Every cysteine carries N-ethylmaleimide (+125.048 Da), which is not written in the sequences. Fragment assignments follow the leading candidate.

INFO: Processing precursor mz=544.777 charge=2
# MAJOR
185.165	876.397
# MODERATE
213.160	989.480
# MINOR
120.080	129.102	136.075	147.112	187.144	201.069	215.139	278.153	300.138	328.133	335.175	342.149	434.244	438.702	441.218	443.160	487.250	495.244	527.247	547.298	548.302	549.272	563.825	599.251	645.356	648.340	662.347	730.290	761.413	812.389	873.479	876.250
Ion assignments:
129.102 → y1-H2O
147.112 → y1
185.165 → a2
213.160 → b2
278.153 → y2
300.138 → int(CV-CO)
328.133 → int(CV)
335.175 → y3
342.149 → int(IC)
434.244 → y4
438.702 → y7 2+
441.218 → b3
443.160 → int(CVD)
495.244 → y8 2+
549.272 → y5
648.340 → y6
876.397 → y7
989.480 → y8
First choice: VICVDVGMK
Chance of being right: 0.99
Mods: only the fixed ones; Formula: C47H81N11O14S2; Monoisotopic mass: 1087.5406 Da; Bonds covered: 8 of 8; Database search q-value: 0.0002; Neutral mass: 1087.539 Da

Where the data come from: Species in the dataset: Yarrowia lipolytica and Rhodotorula toruloides. Sample details: strain: IFO0880; material: cells; method: label-free data-dependent acquisition, Orbitrap Fusion Lumos. Protease used: trypsin. Which fragmentation method? HCD.